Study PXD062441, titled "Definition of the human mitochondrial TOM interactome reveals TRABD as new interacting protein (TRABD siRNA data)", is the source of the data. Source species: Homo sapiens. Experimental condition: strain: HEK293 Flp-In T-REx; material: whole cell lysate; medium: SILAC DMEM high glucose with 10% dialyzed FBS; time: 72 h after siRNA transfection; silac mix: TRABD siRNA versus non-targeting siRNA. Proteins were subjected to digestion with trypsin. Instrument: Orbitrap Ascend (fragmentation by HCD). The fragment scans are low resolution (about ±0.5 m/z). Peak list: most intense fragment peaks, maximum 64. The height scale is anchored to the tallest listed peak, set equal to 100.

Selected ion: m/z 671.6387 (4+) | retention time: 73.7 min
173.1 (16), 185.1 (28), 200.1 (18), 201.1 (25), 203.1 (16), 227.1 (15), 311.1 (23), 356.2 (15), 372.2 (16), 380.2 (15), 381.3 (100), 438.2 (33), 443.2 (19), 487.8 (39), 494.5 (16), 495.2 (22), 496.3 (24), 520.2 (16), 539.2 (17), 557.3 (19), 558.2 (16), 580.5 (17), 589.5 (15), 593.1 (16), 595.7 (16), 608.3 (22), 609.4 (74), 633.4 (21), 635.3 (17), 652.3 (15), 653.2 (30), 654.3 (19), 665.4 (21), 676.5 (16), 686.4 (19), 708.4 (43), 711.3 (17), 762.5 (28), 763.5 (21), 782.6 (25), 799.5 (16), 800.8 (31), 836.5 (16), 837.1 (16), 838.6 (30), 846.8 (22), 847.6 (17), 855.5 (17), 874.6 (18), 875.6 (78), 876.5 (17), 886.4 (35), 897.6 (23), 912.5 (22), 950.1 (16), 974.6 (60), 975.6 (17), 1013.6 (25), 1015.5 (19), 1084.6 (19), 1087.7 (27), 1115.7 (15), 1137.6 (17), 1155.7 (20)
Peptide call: GVLR[Label:13C(6)15N(4)]PGTALVLLEAQAATGFVIDPVR[Label:13C(6)15N(4)]
ID confidence: 0.99
PTMs: a heavy SILAC label on R4 and a heavy SILAC label on R26
Molecular formula: C109[13C]12H203N25[15N]8O34
Calculated mass: 2682.5336 Da
Matched intensity: 51%
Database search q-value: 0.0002
Protein: Epiplakin (EPPK1, P58107)
Protein's organism: Homo sapiens
Order not fixed by the main ion series: G1-A8, L12-E13, A14-Q15, P24-V25
Ions assigned: 185.1 -> y1, 381.3 -> y3, 438.2 -> b9²⁺, 487.8 -> b10²⁺, 496.3 -> y4, 609.4 -> y5, 665.4 -> b13²⁺, 708.4 -> y6, 762.5 -> b8, 800.8 -> b16²⁺, 836.5 -> b17²⁺, 855.5 -> y7, 875.6 -> b9, 876.5 -> b9+i, 886.4 -> b18²⁺, 912.5 -> y8, 974.6 -> b10, 975.6 -> b10+i, 1013.6 -> y9, 1084.6 -> y10, 1087.7 -> b11, 1137.6 -> y11-H2O, 1155.7 -> y11